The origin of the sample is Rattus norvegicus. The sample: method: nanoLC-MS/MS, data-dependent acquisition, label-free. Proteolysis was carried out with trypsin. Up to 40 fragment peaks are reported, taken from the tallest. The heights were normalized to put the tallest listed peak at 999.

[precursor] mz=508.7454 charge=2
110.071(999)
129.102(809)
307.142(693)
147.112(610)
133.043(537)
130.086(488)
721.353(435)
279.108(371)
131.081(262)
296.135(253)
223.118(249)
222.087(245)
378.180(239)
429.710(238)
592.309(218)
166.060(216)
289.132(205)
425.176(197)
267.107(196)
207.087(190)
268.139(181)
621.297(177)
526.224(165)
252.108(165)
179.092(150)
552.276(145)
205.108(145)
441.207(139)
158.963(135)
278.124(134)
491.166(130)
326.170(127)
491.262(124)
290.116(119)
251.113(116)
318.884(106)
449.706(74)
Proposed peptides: {"[+57.0215]-THETLAC[+57.0215]K": "90%"}
Modified residues: carbamidomethylation on the N-terminus and carbamidomethylation on C7
Bond coverage: 7 of 7
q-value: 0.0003
Taxon: Rattus norvegicus
Order taken from the database: none
Fragment assignments: 110.071 = immonium H, 129.102 = y1-H2O, 130.086 = y1-NH3, 131.081 = a1, 133.043 = immonium C(cam), 147.112 = y1, 267.107 = internal-HE, 268.139 = a2, 278.124 = b2-H2O, 289.132 = y2-H2O, 290.116 = y2-NH3, 296.135 = b2, 307.142 = y2, 378.180 = y3, 425.176 = b3, 429.710 = y7^2+, 491.262 = y4, 526.224 = b4, 592.309 = y5, 621.297 = b5-H2O, 721.353 = y6